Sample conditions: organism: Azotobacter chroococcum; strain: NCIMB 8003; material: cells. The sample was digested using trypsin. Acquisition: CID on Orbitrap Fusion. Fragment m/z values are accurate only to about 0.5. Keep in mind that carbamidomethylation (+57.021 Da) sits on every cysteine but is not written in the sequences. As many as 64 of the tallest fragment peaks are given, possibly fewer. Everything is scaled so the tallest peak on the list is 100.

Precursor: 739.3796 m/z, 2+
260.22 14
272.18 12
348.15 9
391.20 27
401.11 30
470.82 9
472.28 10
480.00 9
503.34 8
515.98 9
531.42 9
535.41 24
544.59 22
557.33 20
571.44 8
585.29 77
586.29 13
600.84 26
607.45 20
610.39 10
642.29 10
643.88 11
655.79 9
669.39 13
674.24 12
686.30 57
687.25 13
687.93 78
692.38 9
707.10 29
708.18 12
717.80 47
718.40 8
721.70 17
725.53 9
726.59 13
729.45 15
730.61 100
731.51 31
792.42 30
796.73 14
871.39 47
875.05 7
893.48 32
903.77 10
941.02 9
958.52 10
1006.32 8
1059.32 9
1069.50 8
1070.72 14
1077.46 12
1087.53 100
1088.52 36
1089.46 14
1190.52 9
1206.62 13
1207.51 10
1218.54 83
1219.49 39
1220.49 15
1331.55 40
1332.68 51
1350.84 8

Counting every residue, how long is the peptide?
The peptide is 13 residues long.

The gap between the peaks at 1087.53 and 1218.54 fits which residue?
The interval measures 131.01 and matches methionine (M), residue mass 131.04.

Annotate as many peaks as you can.
260.22 → y2 +LK
391.20 → y3 +M
607.45 → y5 +SE
792.42 → y7 +GQ
893.48 → y8 +T
1006.32 → y9 +I
1077.46 → y10 +A
1206.62 → y11 +E
272.18 → b2 +RD
401.11 → b3 +E
472.28 → b4 +A
585.29 → b5 +I
686.30 → b6 +T
871.39 → b8 +GQ
958.52 → b9 +S
1087.53 → b10 +E
1218.54 → b11 +M
1331.55 → b12 +L
718.40 → y6-17
669.39 → b6-17
1069.50 → b10-18
557.33 → a5
1190.52 → a11
730.61 → prec-18^2
586.29 → b5 M+1
687.25 → b6 M+1
1088.52 → b10 M+1
1207.51 → y11 M+1
1219.49 → b11 M+1

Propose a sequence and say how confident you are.
RDEAITGQSEMLK (prob. 99%)

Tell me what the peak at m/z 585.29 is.
Peak at m/z 585.29, assigned b5: the first 5 residues (RDEAI), charge 1+.

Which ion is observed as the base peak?
At m/z 1087.53: b10, corresponding to the first 10 residues (RDEAITGQSE), charge 1+.